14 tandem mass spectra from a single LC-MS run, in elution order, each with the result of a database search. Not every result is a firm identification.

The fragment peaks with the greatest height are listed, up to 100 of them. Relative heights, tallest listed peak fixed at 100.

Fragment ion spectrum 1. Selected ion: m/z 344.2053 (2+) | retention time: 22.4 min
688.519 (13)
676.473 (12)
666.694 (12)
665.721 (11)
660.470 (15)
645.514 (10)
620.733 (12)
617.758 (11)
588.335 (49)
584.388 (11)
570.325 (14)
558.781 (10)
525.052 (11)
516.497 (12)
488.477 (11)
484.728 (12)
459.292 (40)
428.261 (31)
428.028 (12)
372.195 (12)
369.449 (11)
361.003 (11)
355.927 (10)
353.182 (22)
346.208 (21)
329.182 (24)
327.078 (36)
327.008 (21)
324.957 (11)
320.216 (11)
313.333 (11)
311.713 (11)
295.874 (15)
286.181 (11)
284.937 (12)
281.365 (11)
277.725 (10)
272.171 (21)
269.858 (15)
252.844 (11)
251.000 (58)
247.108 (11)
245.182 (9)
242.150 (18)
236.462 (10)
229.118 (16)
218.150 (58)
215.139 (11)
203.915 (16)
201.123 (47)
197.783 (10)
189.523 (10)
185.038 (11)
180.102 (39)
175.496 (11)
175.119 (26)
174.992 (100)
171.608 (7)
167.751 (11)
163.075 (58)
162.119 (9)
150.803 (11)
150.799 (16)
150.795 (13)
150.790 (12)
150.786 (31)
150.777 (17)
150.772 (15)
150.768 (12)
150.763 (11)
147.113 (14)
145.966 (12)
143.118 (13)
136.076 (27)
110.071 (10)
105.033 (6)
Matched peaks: y1 147.113; a2 201.123; y2 218.150; b2 229.118; y5 459.292; y6-H2O 570.325; y6 588.335
Peptide: VEVAAAK
ID confidence: speculative
Neutral mass: 686.396 Da

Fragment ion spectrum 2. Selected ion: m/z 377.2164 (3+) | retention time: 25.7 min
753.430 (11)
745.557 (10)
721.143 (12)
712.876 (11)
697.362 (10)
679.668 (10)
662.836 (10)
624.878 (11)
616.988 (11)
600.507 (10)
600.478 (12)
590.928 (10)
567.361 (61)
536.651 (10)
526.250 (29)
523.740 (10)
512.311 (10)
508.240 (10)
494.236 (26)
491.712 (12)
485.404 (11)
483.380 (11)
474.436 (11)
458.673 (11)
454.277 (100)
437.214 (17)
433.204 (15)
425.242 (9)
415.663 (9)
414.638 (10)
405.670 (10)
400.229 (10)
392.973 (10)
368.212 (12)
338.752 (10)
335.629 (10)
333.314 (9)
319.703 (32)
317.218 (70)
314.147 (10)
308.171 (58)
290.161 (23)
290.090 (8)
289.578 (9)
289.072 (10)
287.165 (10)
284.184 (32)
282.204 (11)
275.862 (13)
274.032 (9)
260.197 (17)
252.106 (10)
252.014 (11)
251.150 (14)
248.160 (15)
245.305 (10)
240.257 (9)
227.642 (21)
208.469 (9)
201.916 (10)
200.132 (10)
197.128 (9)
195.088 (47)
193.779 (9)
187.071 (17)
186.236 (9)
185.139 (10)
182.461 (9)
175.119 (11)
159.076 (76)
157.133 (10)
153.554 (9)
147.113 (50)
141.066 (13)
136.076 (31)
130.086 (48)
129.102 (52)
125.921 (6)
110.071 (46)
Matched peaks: no ion series assigned
Peptide: no peptide assigned
Neutral mass: 1128.627 Da

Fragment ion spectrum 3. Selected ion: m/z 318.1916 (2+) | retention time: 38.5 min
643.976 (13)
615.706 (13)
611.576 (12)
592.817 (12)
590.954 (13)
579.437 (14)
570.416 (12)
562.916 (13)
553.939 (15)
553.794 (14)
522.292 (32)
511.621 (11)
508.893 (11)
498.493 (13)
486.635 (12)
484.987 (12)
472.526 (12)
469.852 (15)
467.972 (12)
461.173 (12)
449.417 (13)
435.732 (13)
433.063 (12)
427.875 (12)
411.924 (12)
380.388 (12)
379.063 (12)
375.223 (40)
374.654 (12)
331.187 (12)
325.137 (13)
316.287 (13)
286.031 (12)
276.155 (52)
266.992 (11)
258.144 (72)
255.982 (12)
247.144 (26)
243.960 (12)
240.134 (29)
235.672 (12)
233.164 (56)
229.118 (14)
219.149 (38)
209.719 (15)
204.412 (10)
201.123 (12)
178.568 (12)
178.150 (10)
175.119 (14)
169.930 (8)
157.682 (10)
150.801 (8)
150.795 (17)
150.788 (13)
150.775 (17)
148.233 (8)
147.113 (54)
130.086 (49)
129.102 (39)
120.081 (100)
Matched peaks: no ion series assigned
Peptide: no peptide assigned
Neutral mass: 634.369 Da

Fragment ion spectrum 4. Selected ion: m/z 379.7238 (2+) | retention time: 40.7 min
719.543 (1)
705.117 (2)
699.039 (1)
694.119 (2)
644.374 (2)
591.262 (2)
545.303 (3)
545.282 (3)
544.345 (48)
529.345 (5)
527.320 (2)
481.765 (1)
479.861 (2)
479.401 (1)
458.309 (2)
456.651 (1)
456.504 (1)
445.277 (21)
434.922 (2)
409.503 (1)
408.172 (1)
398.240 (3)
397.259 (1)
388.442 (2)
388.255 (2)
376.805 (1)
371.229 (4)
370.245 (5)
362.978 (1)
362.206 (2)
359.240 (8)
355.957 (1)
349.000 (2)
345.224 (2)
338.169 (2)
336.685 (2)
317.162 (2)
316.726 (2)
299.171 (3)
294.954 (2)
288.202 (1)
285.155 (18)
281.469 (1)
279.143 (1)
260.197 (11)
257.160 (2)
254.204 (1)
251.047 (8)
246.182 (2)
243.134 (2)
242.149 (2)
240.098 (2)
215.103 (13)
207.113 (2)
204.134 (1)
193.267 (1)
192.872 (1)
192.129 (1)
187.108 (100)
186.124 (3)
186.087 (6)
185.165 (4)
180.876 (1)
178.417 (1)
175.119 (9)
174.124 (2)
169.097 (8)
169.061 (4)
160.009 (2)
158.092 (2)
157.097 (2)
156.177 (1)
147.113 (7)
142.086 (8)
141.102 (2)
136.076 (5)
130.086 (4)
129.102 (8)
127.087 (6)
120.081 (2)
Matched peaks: y1-H2O 129.102; y1-NH3 130.086; y1 147.113; VG internal 157.097; GQ-CO internal 158.092; GQ internal 186.087; a2 187.108; b2 215.103; QL internal 242.149; y2 260.197; VGQ internal 285.155; GQL internal 299.171; y3-H2O 370.245; y3-NH3 371.229; y3 388.255; VGQL internal 398.240; y4 445.277; y5-NH3 527.320; y5 544.345
Peptide: DVVGQLK
ID confidence: good
Modified residues: none
Calculated monoisotopic mass: 757.4334 Da
Precursor error: -0.5 ppm
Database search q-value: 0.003
Protein match: peptidylprolyl isomerase (CHLRE_01g001750v5, A8JD56)
Neutral mass: 757.433 Da
Order taken from the database: D1-V2

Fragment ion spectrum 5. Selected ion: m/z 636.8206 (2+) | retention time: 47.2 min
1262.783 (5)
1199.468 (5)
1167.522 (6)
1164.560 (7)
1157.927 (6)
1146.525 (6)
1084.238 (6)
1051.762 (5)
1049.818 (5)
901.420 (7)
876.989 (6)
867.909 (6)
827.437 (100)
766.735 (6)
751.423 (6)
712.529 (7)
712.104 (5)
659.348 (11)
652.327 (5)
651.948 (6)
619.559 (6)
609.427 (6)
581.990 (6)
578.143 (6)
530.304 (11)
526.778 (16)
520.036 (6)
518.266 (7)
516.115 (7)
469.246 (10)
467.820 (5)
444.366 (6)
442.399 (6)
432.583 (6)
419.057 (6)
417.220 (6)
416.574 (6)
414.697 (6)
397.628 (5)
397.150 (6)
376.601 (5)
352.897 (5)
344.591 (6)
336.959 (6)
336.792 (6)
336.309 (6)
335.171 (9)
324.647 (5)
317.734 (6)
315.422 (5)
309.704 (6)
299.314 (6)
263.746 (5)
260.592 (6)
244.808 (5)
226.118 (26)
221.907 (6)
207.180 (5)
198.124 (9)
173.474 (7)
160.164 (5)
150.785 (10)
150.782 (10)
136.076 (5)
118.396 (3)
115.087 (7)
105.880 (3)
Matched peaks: immonium Y 136.076; y4 417.220; y9-H2O++ 469.246; y10-NH3++ 518.266; y10++ 526.778; y5 530.304; y6 659.348; y8 827.437
Peptide: YGPQPAELGGQR
ID confidence: good
Modified residues: none
Calculated monoisotopic mass: 1271.6258 Da
Precursor error: +0.6 ppm
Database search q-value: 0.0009
Protein match: peptidylprolyl isomerase (CHLRE_02g095122v5, A0A2K3E1T2)
Neutral mass: 1271.627 Da
Order taken from the database: Y1-G2, P3-Q4, P5-A6, G9-R12

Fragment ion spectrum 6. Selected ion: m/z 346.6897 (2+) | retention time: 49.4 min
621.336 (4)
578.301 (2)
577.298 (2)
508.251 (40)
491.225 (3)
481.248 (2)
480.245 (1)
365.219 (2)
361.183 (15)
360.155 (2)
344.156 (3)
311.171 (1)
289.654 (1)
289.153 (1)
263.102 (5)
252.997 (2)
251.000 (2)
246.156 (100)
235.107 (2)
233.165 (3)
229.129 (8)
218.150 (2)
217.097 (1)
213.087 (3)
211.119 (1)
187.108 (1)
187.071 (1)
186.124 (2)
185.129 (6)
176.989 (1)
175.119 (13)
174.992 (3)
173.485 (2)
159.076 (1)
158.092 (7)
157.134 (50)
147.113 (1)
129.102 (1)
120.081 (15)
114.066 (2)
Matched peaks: no ion series assigned
Peptide: unidentified
Neutral mass: 691.365 Da

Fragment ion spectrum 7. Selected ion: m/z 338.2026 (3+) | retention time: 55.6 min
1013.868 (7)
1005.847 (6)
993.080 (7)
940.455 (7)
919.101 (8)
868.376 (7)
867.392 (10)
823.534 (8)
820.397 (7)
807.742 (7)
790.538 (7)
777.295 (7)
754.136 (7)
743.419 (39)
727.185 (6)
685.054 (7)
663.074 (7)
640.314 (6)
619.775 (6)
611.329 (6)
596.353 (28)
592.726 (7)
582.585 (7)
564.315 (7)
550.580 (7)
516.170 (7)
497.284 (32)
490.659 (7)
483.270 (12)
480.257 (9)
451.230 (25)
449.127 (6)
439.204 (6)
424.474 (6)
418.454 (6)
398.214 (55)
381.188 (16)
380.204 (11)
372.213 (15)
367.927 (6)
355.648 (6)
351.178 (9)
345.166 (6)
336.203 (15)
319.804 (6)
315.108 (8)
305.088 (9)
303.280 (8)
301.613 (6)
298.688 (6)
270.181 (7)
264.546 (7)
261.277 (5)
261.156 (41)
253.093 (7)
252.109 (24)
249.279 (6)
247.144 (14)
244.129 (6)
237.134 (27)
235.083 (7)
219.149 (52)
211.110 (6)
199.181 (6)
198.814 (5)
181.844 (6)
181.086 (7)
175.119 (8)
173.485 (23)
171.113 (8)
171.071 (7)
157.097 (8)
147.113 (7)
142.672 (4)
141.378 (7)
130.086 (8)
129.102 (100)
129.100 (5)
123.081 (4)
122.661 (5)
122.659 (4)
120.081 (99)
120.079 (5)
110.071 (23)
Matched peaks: immonium H 110.071; immonium F 120.081; y1-H2O 129.102; y1-NH3 130.086; y1 147.113; b2 171.113; y2-NH3 244.129; y2 261.156; b3 270.181; VVH internal 336.203; VHN internal 351.178; y6++ 372.213; y3-H2O 380.204; y3-NH3 381.188; y3 398.214; y4-NH3 480.257; FVVH internal 483.270; y4 497.284; y5 596.353; y6 743.419
Peptide: LGVFVVHNK
ID confidence: firm
Modified residues: none
Calculated monoisotopic mass: 1011.5866 Da
Precursor error: -0.6 ppm
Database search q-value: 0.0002
Protein match: Uncharacterized protein (CHLRE_04g217934v5, A0A2K3DTH0)
Neutral mass: 1011.586 Da
Order taken from the database: L1-G2

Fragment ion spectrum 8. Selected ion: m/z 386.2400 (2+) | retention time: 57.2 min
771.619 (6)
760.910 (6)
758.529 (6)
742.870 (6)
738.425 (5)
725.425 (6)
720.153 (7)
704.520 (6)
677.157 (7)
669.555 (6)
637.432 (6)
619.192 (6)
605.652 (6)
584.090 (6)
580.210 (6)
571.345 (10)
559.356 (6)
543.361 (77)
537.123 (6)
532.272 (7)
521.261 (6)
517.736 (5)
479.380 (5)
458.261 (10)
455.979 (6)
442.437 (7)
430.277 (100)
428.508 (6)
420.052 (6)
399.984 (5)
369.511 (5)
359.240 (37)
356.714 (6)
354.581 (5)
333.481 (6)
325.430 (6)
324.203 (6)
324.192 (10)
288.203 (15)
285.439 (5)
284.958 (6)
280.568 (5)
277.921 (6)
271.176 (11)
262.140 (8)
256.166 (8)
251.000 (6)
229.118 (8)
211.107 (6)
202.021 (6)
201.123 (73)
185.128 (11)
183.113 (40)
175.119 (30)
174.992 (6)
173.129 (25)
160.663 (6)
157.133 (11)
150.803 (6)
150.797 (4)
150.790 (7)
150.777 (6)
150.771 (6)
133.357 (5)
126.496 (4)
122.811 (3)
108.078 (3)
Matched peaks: LA-CO internal 157.133; y1 175.119; LA internal 185.128; a2 201.123; b2-H2O 211.107; b2 229.118; LAA internal 256.166; y2-NH3 271.176; y2 288.203; b3-H2O 324.192; y3 359.240; y4 430.277; y5 543.361
Peptide: EVLAALR
ID confidence: good
Modified residues: none
Calculated monoisotopic mass: 770.4650 Da
Precursor error: +0.5 ppm
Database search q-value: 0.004
Neutral mass: 770.465 Da
Order taken from the database: E1-V2

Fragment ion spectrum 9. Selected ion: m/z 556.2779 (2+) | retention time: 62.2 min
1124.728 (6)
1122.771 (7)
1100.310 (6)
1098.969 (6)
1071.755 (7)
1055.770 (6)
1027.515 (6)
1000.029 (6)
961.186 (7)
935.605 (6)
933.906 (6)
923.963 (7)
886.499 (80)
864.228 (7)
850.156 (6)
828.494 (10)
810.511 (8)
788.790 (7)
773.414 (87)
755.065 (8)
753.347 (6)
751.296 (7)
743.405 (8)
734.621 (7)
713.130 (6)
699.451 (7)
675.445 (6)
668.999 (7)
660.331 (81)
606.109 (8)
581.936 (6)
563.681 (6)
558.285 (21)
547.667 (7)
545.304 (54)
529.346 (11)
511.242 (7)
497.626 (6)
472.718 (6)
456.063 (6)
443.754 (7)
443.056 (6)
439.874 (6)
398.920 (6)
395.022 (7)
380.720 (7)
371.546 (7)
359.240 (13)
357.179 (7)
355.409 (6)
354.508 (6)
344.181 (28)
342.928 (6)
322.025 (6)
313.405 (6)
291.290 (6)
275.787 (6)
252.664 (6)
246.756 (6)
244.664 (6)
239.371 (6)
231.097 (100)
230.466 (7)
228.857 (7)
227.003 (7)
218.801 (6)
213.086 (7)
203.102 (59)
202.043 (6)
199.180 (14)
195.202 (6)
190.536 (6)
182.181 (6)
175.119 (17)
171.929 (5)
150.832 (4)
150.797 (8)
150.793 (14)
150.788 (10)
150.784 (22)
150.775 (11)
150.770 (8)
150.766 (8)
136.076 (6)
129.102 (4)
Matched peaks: no ion series assigned
Peptide: unidentified
Neutral mass: 1110.541 Da

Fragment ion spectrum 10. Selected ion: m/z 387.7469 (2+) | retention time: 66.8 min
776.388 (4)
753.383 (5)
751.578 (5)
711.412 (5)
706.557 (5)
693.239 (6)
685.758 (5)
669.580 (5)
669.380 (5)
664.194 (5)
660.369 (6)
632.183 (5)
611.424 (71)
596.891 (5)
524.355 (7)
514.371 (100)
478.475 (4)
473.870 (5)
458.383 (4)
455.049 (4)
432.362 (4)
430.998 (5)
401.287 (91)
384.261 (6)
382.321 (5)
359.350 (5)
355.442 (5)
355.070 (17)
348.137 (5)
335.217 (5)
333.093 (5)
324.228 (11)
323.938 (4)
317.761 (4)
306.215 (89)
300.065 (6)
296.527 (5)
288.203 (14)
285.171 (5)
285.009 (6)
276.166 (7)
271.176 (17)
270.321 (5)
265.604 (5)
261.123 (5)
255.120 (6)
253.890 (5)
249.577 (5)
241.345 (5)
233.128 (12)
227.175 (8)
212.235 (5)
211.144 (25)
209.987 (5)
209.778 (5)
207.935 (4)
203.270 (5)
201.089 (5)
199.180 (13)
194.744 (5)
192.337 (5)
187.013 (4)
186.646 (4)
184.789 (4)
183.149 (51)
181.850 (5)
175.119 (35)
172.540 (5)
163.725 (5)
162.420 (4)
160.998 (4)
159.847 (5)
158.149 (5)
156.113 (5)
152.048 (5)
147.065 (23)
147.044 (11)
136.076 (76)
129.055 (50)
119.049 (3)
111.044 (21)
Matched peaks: no ion series assigned
Peptide: unidentified
Neutral mass: 773.479 Da

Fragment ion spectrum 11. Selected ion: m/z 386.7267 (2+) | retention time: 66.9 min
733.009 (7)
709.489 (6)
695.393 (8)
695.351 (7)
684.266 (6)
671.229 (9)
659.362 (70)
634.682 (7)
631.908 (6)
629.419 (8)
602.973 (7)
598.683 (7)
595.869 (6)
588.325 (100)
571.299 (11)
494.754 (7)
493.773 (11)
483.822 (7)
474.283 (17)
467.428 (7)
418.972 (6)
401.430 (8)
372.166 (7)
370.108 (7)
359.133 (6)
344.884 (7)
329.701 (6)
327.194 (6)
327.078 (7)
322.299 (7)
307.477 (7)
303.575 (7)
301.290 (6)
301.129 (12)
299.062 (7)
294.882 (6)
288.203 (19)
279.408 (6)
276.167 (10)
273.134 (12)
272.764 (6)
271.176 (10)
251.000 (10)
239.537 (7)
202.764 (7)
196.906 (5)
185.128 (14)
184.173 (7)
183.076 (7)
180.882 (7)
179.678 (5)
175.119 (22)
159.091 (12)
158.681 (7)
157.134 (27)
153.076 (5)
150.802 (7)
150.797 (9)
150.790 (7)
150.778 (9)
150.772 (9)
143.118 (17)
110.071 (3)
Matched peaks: no ion series assigned
Peptide: unassigned
Neutral mass: 771.439 Da

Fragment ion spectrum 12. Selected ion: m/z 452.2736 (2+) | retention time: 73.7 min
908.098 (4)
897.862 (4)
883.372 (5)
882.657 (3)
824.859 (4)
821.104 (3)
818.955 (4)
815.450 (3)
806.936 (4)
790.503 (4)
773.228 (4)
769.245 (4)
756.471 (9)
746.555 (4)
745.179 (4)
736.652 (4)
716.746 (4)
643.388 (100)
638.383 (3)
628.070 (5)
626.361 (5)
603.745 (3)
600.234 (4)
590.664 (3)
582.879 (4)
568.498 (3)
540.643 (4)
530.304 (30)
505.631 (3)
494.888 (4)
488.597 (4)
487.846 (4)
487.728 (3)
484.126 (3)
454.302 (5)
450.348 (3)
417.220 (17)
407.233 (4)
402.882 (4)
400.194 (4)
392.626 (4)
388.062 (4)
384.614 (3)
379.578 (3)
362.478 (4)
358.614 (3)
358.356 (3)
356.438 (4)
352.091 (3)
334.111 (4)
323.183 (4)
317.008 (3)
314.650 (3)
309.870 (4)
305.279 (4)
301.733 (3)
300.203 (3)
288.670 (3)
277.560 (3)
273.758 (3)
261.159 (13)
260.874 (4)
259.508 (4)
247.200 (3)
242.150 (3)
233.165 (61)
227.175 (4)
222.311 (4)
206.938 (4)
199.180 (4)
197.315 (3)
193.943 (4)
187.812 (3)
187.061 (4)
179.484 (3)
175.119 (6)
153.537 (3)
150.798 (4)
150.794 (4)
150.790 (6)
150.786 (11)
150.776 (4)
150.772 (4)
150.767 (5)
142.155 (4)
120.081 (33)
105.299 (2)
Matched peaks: immonium F 120.081; y1 175.119; IL-CO internal 199.180; IL internal 227.175; a2 233.165; LQ internal 242.150; b2 261.159; y3-NH3 400.194; y3 417.220; y4 530.304; y5-NH3 626.361; y5 643.388; y6 756.471
Peptide: FILLQNR
ID confidence: firm
Modified residues: none
Calculated monoisotopic mass: 902.5338 Da
Precursor error: -1.3 ppm
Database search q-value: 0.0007
Protein match: AP complex subunit sigma (CHLRE_07g324600v5, A8I7J8)
Neutral mass: 902.533 Da
Order taken from the database: Q5-N6

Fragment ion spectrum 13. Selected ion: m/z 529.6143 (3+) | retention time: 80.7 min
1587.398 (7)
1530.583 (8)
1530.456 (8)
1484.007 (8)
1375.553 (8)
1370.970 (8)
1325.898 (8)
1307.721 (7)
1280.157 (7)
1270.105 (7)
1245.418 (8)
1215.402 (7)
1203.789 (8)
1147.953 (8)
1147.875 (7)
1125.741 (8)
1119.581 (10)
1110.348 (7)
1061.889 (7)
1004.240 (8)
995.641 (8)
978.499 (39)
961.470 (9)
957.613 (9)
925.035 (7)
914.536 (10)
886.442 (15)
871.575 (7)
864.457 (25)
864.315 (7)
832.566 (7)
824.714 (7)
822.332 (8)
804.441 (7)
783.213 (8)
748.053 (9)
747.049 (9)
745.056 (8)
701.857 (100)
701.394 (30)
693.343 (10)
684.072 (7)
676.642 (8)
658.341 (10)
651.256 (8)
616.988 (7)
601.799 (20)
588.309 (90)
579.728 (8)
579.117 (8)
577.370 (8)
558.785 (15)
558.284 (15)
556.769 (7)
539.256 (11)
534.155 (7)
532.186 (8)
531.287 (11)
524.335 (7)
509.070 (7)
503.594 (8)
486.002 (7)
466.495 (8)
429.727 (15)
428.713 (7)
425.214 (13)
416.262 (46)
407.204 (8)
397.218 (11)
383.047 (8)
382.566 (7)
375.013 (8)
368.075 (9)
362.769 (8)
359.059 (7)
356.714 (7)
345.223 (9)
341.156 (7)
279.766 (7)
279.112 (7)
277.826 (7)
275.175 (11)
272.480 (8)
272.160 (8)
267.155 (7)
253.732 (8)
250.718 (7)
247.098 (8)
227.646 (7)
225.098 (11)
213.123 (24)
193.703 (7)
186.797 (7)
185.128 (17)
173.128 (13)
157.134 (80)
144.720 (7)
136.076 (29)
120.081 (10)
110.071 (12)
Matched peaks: immonium H 110.071; immonium Y 136.076; a2 157.134; b2 185.128; SH internal 225.098; b3 272.160; y3 345.223; y4 416.262; SLSH internal 425.214; y5 531.287; y10++ 558.284; y10++ M+1 558.785; y6 588.309; y11++ 601.799; y12++ 658.341; y13-NH3++ 693.343; y7 701.394; y13++ 701.857; y8 864.457; b8 886.442; y9-NH3 961.470; y9 978.499
Peptide: ALSLSHNYLGDAGLR
ID confidence: firm
Modified residues: none
Calculated monoisotopic mass: 1585.8213 Da
Precursor error: -0.1 ppm
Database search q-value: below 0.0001
Protein match: Flagellar associated protein (CHLRE_16g668150v5, A0A2K3CUF3)
Neutral mass: 1585.821 Da
Order taken from the database: A1-L2, G13-R15

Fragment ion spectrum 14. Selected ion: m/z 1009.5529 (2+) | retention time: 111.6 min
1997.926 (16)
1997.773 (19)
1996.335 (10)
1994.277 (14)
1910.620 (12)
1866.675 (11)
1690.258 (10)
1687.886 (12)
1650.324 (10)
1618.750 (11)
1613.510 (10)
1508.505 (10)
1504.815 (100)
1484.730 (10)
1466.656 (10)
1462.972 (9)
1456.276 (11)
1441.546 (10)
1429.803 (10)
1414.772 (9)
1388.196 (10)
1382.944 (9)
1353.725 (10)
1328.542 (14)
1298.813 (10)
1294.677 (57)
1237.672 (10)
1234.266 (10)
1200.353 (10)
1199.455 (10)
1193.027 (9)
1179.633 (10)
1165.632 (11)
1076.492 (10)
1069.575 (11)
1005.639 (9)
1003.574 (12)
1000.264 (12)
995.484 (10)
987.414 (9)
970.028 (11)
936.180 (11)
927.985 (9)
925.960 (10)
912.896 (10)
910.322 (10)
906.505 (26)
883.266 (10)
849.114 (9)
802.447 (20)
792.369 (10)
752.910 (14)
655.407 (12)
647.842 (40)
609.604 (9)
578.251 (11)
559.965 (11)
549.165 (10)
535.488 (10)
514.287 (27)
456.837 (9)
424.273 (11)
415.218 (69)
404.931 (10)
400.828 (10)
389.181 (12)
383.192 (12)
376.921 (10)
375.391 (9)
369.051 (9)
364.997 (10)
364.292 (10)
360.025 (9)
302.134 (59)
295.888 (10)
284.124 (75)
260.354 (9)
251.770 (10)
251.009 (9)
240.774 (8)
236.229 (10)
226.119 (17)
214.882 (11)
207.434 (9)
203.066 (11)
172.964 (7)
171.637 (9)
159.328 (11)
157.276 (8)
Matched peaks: b2 203.066; b3-H2O 284.124; b3 302.134; PQY internal 389.181; b4 415.218; b5 514.287; y11++ 647.842; y13++ 752.910; y14++ 802.447; y8 906.505; y9 1069.575; y11 1294.677; y13 1504.815
Peptide: DSVLVPIPQYPLYSASIR
ID confidence: good
Modified residues: none
Calculated monoisotopic mass: 2017.0884 Da
Precursor error: +1.4 ppm
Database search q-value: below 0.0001
Neutral mass: 2017.091 Da
Order taken from the database: D1-S2, P6-I7, P8-Q9, P11-R18

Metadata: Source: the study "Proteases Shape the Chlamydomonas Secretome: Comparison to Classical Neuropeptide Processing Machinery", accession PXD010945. Organism: Chlamydomonas reinhardtii. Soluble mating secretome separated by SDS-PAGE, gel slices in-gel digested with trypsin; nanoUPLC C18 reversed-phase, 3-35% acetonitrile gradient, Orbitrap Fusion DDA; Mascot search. Digestion protease: trypsin. Spectra were acquired on Orbitrap Fusion.